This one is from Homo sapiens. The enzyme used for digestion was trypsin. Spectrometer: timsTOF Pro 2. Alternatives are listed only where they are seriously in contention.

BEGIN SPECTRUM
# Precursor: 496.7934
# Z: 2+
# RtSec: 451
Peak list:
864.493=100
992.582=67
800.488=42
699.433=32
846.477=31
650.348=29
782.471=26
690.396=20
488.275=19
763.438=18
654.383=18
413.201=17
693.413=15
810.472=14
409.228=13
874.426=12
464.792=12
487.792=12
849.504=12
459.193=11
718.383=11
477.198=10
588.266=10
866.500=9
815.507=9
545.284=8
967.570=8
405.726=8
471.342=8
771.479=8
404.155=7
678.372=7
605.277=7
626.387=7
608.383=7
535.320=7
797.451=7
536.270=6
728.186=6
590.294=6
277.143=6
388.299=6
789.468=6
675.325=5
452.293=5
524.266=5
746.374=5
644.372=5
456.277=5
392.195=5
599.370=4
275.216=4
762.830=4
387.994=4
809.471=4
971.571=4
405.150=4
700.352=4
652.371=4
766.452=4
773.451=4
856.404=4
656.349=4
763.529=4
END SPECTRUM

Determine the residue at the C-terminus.
That is lysine (K).

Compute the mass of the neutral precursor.
Using (m/z − 1.00728) × 2, the mass is 991.572 Da.

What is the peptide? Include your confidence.
KTLDM[+15.9949]IKK
Reliability: secure

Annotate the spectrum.
388.299 → y3
535.320 → y4
650.348 → y5
763.438 → y6
864.493 → y7
718.383 → b6
846.477 → b7
800.488 → y7-CH4SO
588.266 → b5-NH3
654.383 → b6-CH4SO
487.792 → parent-H2O++
488.275 → parent-NH3++
992.582 → parent

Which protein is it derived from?
Putative endoplasmin-like protein (HSP90B2P, Q58FF3), residues 124 to 131 (other genes whose proteins hold it: 1).

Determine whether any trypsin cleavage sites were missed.
2 missed, following K1 and K7.